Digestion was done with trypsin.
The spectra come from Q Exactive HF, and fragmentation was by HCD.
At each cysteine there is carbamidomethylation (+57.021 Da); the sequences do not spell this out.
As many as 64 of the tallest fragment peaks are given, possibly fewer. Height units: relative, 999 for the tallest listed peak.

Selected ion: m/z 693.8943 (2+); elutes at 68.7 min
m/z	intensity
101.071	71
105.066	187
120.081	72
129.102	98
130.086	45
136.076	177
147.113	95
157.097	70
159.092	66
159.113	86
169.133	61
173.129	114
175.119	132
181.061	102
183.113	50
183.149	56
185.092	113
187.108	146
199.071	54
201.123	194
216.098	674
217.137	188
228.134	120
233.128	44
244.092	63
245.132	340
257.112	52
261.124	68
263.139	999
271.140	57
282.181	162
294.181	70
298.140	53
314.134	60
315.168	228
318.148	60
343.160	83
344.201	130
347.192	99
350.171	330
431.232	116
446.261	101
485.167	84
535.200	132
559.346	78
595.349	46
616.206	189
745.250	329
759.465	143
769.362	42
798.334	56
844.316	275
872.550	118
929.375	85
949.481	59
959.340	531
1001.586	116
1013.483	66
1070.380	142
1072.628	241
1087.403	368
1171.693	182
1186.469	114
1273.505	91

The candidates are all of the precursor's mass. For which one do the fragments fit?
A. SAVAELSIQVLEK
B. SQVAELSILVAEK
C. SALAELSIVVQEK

Answer: B

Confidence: 99%
Peak annotations:
* 147.113 = y1
* 347.192 = y3
* 446.261 = y4
* 559.346 = y5
* 759.465 = y7
* 872.550 = y8
* 1001.586 = y9
* 1072.628 = y10
* 1171.693 = y11
* 216.098 = b2
* 315.168 = b3
* 129.102 = y1-18
* 130.086 = y1-17
* 199.071 = b2-17
* 298.140 = b3-17
* 101.071 = imm Q